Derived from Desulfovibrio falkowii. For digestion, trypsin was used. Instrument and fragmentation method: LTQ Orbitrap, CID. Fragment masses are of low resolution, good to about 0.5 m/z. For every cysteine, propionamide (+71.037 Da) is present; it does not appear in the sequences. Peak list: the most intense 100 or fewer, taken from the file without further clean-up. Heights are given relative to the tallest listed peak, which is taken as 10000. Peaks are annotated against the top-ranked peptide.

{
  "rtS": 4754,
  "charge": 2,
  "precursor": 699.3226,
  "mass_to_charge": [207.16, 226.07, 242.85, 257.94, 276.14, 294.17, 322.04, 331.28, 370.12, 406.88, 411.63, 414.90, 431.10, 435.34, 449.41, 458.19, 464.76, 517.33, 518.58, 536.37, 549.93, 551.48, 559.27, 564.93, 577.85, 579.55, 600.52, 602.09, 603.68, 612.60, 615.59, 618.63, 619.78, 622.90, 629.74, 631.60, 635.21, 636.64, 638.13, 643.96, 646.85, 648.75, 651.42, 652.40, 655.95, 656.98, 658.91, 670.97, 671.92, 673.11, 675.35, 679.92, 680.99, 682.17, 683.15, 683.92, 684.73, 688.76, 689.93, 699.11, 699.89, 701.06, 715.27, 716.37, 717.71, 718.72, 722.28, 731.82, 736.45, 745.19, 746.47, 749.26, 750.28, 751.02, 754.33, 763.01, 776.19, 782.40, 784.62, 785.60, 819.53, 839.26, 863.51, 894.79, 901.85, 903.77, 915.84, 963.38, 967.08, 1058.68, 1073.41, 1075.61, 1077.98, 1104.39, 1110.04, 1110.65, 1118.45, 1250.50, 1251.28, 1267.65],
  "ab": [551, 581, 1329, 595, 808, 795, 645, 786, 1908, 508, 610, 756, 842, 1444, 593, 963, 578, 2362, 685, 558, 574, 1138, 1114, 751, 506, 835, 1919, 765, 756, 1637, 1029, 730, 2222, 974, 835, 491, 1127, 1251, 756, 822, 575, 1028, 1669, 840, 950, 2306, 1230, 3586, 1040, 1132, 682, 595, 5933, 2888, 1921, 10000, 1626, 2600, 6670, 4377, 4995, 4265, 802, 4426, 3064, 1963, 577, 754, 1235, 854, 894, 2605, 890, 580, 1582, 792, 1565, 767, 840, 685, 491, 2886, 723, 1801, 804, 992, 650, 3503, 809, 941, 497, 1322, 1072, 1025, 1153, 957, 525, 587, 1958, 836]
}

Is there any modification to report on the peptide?
No, none to report.

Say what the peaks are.
276.14 → y2
435.34 → b4
536.37 → b5
635.21 → y5
655.95 → y11^2+
689.93 → parent-H2O^2+
749.26 → y6
750.28 → y6 13C
963.38 → y8
1104.39 → b10-H2O
1110.65 → y9

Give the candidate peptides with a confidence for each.
SSLFTLNDDEEK, probability 99%